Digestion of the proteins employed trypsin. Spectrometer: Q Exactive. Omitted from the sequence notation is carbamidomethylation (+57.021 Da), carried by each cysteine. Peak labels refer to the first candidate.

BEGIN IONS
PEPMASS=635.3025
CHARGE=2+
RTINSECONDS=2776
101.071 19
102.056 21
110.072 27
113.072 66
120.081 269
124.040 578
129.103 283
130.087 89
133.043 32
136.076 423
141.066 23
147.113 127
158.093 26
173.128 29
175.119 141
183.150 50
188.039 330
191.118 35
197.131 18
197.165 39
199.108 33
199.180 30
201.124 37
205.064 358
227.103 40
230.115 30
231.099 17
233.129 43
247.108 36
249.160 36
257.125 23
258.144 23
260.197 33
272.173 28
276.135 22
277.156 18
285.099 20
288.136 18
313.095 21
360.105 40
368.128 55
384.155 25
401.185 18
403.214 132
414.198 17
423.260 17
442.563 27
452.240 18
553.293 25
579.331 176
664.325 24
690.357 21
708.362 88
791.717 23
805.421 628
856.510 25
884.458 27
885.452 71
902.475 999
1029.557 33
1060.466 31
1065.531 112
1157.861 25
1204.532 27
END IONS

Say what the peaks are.
102.056 (immonium E), 120.081 (immonium F), 136.076 (immonium Y), 141.066 (b2-CH4SO), 158.093 (y1-NH3), 175.119 (y1), 199.108 (internal PE-CO), 205.064 (b2), 227.103 (internal PE), 258.144 (internal SGL), 368.128 (b3), 401.185 (b4-CH4SO), 403.214 (y7++), 579.331 (y5), 690.357 (y6-H2O), 708.362 (y6), 805.421 (y7), 884.458 (y8-H2O), 885.452 (y8-NH3), 902.475 (y8), 1065.531 (y9)

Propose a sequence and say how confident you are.
GM(ox)YPPESGLFR - 99%

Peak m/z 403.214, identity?
The peak at m/z 403.214 comes from y7++, that is, the last 7 residues (PESGLFR), charge 2+.

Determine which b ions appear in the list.
b2 and b3.

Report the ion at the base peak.
m/z 902.475 = y8; the last 8 residues (PPESGLFR), charge 1+.

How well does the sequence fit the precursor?
The calculated value is m/z 635.3003, and the resulting error is +3.5 ppm.